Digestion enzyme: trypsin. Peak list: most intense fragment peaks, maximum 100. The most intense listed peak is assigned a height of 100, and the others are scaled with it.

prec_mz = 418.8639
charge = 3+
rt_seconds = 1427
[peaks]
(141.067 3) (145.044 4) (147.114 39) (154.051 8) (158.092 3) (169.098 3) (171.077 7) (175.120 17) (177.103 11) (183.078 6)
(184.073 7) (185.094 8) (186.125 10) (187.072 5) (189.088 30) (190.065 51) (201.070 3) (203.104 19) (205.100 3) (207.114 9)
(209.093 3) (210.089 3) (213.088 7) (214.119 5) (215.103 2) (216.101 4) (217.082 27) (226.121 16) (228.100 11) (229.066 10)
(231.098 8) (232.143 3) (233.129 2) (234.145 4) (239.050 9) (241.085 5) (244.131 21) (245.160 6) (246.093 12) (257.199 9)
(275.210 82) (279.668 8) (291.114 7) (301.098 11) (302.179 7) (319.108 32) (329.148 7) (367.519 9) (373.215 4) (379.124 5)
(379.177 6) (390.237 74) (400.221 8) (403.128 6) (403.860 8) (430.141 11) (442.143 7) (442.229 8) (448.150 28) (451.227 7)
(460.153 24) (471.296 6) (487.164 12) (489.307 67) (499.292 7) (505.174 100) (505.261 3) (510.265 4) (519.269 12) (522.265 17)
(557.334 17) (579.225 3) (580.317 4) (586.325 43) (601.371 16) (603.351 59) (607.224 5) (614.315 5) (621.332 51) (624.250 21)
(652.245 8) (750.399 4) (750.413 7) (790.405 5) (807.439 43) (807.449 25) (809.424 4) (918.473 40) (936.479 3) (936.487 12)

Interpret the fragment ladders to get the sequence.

A precursor at m/z 418.8639 with charge 3+ means a neutral mass of 1253.570 Da.

y ladder from the C-terminus, baseline water + proton = 19.018:
y1 147.114: +128.096 = K
y2 275.210: +128.096 = K
y3 390.237: +115.027 = D
y4 489.307: +99.070 = V
y5 603.351: +114.044 = N
y6 750.413: +147.062 = F
y7 807.439: +57.026 = G
y8 936.479: +129.040 = E
MH+ - last y ion: 318.10 = residues not identified by this step

b-ion ladder, read starting at the N-terminus, from a single proton (1.007):
b(n) 319.108: +318.101 = residues not identified by this step
b(n) 448.150: +129.042 = E
b(n) 505.174: +57.024 = G
b(n) 652.245: +147.071 = F

That gives <318.101>EGFNVDKK; these steps do not settle the rest.

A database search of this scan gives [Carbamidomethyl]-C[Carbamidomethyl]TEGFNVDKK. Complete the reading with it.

318.101 = [Carbamidomethyl]-C[Carbamidomethyl]T (calculated 318.100)
Its calculated mass is 1253.571 Da, and the precursor gives 1253.570.

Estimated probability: 90%
Peak annotations: 147.11 is y1; 177.10 is internal GF-CO; 186.13 is internal NV-CO; 187.07 is internal EG; 190.07 is a1; 203.10 is internal TE-CO; 205.10 is internal GF; 213.09 is internal TE-H2O; 214.12 is internal NV; 215.10 is internal VD; 231.10 is internal TE; 244.13 is internal DK; 245.16 is y4++; 257.20 is y2-H2O; 275.21 is y2; 291.11 is a2; 301.10 is b2-H2O; 302.18 is y5++; 319.11 is b2; 329.15 is internal NVD; 373.22 is y3-NH3; 390.24 is y3; 430.14 is b3-H2O; 448.15 is b3; 471.30 is y4-H2O; 487.16 is b4-H2O; 489.31 is y4; 505.17 is b4; 510.27 is y9-H2O++; 519.27 is y9++; 586.33 is y5-NH3; 603.35 is y5; 624.25 is a5; 652.25 is b5; 750.41 is y6; 790.41 is y7-NH3; 807.44 is y7; 918.47 is y8-H2O; 936.48 is y8